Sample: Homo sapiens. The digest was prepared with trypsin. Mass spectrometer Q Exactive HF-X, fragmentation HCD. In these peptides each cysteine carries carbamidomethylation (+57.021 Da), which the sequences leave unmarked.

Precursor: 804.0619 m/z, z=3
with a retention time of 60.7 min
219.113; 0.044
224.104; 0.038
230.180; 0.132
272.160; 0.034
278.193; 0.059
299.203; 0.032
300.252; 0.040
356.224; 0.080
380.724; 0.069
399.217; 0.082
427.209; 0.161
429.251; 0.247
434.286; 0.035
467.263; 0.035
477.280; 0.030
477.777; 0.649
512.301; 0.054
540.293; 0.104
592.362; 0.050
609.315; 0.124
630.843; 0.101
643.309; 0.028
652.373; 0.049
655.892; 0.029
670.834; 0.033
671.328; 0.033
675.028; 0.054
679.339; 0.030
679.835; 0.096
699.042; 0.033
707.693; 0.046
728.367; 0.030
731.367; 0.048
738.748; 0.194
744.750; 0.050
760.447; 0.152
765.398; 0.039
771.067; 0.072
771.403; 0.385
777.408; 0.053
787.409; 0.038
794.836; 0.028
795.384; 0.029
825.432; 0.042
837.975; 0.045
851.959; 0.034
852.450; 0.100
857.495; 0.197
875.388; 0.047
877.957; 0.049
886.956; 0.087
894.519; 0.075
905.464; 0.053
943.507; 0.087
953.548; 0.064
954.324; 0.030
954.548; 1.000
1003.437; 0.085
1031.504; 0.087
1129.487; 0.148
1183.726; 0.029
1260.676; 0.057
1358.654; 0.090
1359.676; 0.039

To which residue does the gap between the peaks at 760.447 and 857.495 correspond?
Difference 97.048, in line with proline (P) (residue mass 97.053).

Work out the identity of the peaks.
954.548 y10, 477.777 y10++, 771.403 precursor-H3PO4+++, 429.251 y9++, 857.495 y9, 427.209 b4, 760.447 y8, 1129.487 b11-H3PO4, 230.180 int. PK[Label:2H(4)], 609.315 b6-H3PO4, 540.293 b5, 852.450 y17++, 679.835 b13-H3PO4++, 1358.654 b13-H3PO4, 886.956 y18-H3PO4++, 943.507 y19-H3PO4++, 1003.437 b9, 399.217 a4, 380.724 y8++, 512.301 a5, 777.408 b8-H3PO4, 905.464 b9-H3PO4, 875.388 b8, 219.113 b2, 434.286 y4, 728.367 b14-H3PO4++, 1183.726 y12

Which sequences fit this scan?
FAAHIS[Phospho]PAQGS[Phospho]PK[Label:2H(4)]PPPAASPGVR[Label:13C(6)] [very strong, 99%]

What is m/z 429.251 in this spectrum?
m/z 429.251 represents y9++, namely the last 9 residues (PPAASPGVR), charge 2+.

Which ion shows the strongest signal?
The m/z 954.548 peak is y10, meaning the last 10 residues (PPPAASPGVR), charge 1+.